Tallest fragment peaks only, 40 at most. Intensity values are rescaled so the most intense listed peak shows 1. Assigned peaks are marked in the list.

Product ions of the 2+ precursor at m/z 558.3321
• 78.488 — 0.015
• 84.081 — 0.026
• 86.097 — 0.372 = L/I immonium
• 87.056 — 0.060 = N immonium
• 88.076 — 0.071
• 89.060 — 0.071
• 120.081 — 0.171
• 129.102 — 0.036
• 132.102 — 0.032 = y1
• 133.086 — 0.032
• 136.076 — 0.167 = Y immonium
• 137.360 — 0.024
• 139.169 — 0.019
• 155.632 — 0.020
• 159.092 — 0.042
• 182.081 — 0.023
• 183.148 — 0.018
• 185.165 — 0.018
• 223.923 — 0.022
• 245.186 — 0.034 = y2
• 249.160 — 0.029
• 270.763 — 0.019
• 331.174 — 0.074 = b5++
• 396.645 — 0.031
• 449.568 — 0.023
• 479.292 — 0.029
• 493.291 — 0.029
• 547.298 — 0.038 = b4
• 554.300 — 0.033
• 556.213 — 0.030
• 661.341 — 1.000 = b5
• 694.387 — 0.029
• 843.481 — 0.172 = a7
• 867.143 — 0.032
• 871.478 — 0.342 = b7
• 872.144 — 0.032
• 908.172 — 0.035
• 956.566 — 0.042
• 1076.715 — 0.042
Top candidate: RYINNPLLI [medium, 80%]; alternatively other [very low, 20%]
Neutral mass: 1114.650 Da

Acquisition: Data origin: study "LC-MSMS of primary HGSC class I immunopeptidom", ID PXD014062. The sample derives from Homo sapiens. The workflow contained no protease digestion step. Run on Q Exactive HF.